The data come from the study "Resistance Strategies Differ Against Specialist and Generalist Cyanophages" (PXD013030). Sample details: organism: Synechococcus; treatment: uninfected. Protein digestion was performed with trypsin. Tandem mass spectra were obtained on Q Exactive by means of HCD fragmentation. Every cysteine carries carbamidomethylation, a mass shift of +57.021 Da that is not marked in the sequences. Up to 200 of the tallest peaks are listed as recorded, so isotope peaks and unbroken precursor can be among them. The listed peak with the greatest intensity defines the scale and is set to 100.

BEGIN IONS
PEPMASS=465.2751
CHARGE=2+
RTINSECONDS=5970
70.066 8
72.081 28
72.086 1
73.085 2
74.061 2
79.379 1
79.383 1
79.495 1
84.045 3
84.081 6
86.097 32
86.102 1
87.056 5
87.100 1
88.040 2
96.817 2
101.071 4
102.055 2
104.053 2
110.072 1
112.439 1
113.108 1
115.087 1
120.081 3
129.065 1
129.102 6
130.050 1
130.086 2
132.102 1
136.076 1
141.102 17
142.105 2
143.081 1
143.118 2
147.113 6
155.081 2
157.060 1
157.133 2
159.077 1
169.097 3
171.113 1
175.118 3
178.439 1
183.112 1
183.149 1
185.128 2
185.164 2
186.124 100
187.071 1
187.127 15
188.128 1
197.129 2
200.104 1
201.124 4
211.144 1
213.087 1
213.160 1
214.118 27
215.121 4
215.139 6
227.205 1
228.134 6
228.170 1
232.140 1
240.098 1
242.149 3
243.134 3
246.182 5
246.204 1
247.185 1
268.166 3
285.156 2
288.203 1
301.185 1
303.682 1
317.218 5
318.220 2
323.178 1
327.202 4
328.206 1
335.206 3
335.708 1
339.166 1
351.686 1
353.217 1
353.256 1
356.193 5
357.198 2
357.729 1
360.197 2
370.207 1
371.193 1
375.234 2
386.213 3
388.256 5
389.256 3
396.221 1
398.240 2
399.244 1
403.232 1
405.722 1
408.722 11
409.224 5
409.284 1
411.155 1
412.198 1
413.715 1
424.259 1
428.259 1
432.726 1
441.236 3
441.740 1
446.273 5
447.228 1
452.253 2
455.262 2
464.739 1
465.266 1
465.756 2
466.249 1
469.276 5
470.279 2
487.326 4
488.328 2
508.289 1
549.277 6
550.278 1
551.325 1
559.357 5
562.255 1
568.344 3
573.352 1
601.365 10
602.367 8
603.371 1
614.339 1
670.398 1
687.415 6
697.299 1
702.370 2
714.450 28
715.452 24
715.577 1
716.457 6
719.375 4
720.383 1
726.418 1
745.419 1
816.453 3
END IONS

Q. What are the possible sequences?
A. LEQLASLR (confidence 99%)

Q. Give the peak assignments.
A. [(84.045, "imm. E-H2O"), (86.097, "imm. L/I"), (87.100, "imm. L/I M+1"), (101.071, "imm. Q"), (102.055, "imm. E"), (175.118, "y1"), (215.139, "a2"), (243.134, "b2"), (288.203, "y2"), (335.206, "y6-H2O²⁺"), (335.708, "y6-H2O²⁺ M+1"), (371.193, "b3"), (375.234, "y3"), (428.259, "y4-H2O"), (446.273, "y4"), (559.357, "y5"), (687.415, "y6"), (816.453, "y7")]